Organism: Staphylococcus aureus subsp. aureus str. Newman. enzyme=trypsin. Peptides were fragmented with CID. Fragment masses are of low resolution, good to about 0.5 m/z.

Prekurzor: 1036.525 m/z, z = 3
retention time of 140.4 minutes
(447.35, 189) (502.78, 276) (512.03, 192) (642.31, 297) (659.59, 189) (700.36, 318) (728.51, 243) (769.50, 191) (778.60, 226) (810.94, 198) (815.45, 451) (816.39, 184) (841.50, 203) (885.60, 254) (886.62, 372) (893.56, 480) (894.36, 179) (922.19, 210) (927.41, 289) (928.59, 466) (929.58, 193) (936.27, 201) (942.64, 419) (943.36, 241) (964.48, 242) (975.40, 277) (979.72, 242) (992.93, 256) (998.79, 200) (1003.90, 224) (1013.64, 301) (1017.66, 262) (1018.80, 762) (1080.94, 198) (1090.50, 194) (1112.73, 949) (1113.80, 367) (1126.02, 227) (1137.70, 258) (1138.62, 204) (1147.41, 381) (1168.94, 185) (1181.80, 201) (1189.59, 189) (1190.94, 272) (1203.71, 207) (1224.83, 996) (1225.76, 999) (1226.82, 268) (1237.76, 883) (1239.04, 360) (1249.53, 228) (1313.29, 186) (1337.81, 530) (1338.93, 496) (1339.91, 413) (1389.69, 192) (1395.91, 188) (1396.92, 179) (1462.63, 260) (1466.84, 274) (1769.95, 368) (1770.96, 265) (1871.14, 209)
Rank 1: YR[+10.0083]ELQDIIAILGMDELSDEDK[+8.0142]QTVER[+10.0083] [99%]
Molecular formula: C113[13C]18H215N25[15N]10O48S; Calculated mass: 3106.5487 Da; Intensity explained: 52%; Bond coverage: 15 of 25; From protein: ATP synthase subunit beta (atpD, A6QIU7); Organism: Staphylococcus aureus; Measured neutral mass: 3106.553 Da; Residues whose order the peaks leave open: Y1-Q5, I8-A9, M13-D14, L16-S17, Q22-E25
Ion assignments:
| m/z | ion |
|---|---|
| 447.35 | y7 2+ |
| 512.03 | y8 2+ |
| 642.31 | y5 |
| 700.36 | b5 |
| 778.60 | y6 |
| 815.45 | b6 |
| 816.39 | b6 isotope |
| 885.60 | y15 2+ |
| 893.56 | y7 |
| 894.36 | y7 isotope |
| 928.59 | b7 |
| 929.58 | b7 isotope |
| 975.40 | b25 3+ |
| 998.79 | y17 2+ |
| 1013.64 | a8 |
| 1090.50 | y19 2+ |
| 1112.73 | b9 |
| 1113.80 | b9 isotope |
| 1137.70 | y9 |
| 1138.62 | y9 isotope |
| 1147.41 | y20 2+ |
| 1224.83 | y10 or b21-H2O 2+ |
| 1225.76 | b10 |
| 1226.82 | b10 isotope |
| 1337.81 | y11 |
| 1395.91 | b12 |
| 1396.92 | b12 isotope |
| 1462.63 | b25 2+ |
| 1466.84 | y12 |
| 1769.95 | y15 |